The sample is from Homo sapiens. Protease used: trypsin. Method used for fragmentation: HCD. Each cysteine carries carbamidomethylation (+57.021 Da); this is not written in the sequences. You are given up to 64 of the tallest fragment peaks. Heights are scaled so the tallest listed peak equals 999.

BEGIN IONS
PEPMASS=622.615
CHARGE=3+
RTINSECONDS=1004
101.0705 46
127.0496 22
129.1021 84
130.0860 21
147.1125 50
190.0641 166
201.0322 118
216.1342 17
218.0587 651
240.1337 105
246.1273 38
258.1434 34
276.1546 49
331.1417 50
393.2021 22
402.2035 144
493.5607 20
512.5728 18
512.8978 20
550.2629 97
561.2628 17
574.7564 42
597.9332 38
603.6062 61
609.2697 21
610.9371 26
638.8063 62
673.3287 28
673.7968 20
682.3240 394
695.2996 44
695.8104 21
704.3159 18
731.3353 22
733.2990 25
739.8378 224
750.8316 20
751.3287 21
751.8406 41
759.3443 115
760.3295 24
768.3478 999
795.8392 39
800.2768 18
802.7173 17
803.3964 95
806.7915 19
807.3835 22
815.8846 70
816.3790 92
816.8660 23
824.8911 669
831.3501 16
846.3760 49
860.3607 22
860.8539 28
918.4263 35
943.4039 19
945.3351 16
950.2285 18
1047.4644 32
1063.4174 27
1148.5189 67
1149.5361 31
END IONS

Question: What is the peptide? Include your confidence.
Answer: GCLGN[Deamidated]SKTEDQRNEEK 0.99

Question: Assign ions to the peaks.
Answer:
101.0705	imm(Q)
129.1021	y1-H2O
130.0860	y1-NH3
147.1125	y1
190.0641	a2
216.1342	internal SK
218.0587	b2
258.1434	y2-H2O
276.1546	y2
331.1417	b3
393.2021	y6-H2O(2+)
402.2035	y6(2+)
550.2629	y14(3+)
574.7564	y9(2+)
603.6062	y15(3+)
638.8063	y10(2+)
673.3287	y11-H2O(2+)
682.3240	y11(2+)
739.8378	y12(2+)
759.3443	y13-H2O(2+)
768.3478	y13(2+)
795.8392	b14(2+)
803.3964	y6
815.8846	y14-H2O(2+)
816.3790	y14-NH3(2+)
824.8911	y14(2+)
860.3607	b15(2+)
918.4263	y7
1047.4644	y8
1148.5189	y9